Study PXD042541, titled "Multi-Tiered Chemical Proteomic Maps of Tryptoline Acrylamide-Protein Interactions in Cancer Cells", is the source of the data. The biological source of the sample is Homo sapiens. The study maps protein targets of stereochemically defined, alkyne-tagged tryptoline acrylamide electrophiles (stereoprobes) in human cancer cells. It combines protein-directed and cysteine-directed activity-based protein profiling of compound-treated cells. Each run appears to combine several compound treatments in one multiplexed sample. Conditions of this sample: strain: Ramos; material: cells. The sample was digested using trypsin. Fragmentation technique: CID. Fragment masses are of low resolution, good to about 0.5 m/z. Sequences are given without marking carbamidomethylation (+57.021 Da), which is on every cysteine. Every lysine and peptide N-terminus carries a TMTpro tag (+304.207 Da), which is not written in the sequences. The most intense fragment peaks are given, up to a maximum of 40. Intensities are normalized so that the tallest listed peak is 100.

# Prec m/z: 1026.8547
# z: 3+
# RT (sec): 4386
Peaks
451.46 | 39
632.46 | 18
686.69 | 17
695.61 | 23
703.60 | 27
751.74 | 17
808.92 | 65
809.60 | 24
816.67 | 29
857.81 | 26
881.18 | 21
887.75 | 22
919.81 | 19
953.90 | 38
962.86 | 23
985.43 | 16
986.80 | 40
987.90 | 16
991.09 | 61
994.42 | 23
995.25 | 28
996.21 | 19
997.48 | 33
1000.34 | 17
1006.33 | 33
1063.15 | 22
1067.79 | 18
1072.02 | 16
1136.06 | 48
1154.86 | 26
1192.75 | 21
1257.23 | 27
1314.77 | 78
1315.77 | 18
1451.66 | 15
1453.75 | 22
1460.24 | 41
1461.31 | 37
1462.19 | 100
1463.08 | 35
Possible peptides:
1. NNVAIAVTYN(+0.98)HDGSYSMQIEDK | 0.85
2. another sequence or form | 0.15
Modifications: deamidation on N10 | Precursor error: +5.2 ppm | Explained intensity: 43% | Backbone bonds with an ion: 14 of 21 | Source protein: Methylcrotonoyl-CoA carboxylase subunit alpha, mitochondrial (MCCC1, Q96RQ3) | Protein positions: 560-581 | Species: Homo sapiens
Marked peaks: 451.46 (y1), 632.46 (b3), 695.61 (y3), 703.60 (b4), 809.60 (b12^2+), 816.67 (b5), 857.81 (y12^2+), 887.75 (b6), 986.80 (b7), 987.90 (b7 iso1), 1063.15 (b17-H2O^2+), 1067.79 (y6), 1072.02 (b17^2+), 1136.06 (b18^2+), 1154.86 (y7), 1192.75 (b19^2+), 1257.23 (b20^2+), 1314.77 (b21^2+)